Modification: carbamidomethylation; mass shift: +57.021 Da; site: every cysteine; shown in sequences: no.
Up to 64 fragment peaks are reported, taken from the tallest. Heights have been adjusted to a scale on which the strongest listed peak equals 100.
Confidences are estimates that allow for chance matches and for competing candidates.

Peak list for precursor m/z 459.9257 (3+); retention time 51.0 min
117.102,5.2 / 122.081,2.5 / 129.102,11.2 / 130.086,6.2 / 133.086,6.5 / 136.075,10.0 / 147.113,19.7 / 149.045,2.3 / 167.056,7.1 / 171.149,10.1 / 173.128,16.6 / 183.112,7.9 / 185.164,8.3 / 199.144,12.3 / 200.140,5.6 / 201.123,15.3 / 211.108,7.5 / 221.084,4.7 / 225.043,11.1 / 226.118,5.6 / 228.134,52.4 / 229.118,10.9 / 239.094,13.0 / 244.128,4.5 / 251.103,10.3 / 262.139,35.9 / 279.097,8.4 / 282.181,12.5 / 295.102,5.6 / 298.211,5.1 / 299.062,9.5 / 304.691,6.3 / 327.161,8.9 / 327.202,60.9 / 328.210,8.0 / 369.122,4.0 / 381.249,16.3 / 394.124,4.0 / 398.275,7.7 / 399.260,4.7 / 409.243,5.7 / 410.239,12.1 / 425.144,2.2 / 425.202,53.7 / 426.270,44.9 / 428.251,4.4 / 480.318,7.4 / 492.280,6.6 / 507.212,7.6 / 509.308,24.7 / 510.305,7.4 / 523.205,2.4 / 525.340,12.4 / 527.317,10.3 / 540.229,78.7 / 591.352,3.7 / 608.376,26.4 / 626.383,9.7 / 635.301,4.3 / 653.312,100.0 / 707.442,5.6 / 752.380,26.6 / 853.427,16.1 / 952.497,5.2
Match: VQVVVTVLDYDK (confidence 99%)
Modifications: none
Precursor mass error: +0.1 ppm
Intensity explained: 77%
Bonds covered: 10 of 11
Order not fixed by the main ion series: V1-Q2
Fragment matches: 653.31: y5, 540.23: y4, 327.20: b3, 425.20: y3, 228.13: b2, 426.27: b4, 262.14: y2, 752.38: y6, 608.38: b6-H2O, 147.11: y1, 173.13: int(VT-CO), 853.43: y7, 201.12: int(VT), 525.34: b5, 199.14: int(VV), 129.10: y1-H2O, 229.12: int(LD), 251.10: int(DY-CO), 171.15: int(VV-CO), 136.08: immonium Y, 626.38: b6, 327.16: y5^2, 279.10: int(DY), 183.11: int(VT-H2O), 398.28: a4, 211.11: b2-NH3, 130.09: y1-NH3, 409.24: b4-NH3, 707.44: b7-H2O, 200.14: a2, 952.50: y8, 298.21: int(VVV), 399.26: int(VVVT), 244.13: y2-H2O, 635.30: y5-H2O, 394.12: int(DYD), 523.21: y4-NH3

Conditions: This sample is of Homo sapiens origin. Proteolytic enzyme: trypsin. Fragmentation used: HCD.